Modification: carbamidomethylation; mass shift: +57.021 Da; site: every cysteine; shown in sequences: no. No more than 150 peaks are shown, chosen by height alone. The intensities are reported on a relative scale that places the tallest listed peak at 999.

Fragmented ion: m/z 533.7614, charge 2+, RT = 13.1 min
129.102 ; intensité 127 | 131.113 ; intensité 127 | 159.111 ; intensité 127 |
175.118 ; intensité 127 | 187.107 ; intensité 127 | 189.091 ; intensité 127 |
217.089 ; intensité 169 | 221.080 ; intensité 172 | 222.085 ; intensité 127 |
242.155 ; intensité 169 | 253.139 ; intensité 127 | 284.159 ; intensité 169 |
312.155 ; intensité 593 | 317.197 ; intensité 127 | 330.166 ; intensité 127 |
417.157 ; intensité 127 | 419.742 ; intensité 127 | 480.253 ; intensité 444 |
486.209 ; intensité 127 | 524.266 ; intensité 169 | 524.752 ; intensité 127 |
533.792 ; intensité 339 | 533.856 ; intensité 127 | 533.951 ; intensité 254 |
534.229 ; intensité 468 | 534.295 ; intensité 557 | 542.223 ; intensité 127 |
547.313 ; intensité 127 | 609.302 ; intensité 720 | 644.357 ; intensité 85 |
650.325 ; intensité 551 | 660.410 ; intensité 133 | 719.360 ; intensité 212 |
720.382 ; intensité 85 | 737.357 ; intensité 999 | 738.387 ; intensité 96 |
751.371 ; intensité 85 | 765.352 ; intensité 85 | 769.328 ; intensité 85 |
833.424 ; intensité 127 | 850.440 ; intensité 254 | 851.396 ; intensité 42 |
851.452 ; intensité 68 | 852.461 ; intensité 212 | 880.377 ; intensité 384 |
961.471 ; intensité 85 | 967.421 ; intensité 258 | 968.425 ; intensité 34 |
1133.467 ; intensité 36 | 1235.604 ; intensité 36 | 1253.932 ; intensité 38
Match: DTLQEYAAR (99%)
Elemental formula: C45H71N13O17
Precursor error: -0.8 ppm
Intensity explained: 37%
Backbone bonds with an ion: 6 of 8
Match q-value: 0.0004
Order taken from the database: D1-T2
Peak identities:
737.357: y6
609.302: y5
312.155: b3-H2O
480.253: y4
850.440: y7
719.360: y6-H2O
175.118: y1
317.197: y3
330.166: b3
524.752: precursor-H2O++
833.424: y7-NH3

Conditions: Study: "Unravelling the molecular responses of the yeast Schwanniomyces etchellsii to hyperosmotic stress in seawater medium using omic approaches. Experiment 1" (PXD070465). Conditions of this sample: organism: Schwanniomyces etchellsii; strain: CECT 11406; material: yeast cells. Protease: trypsin. Acquired on TripleTOF 6600+.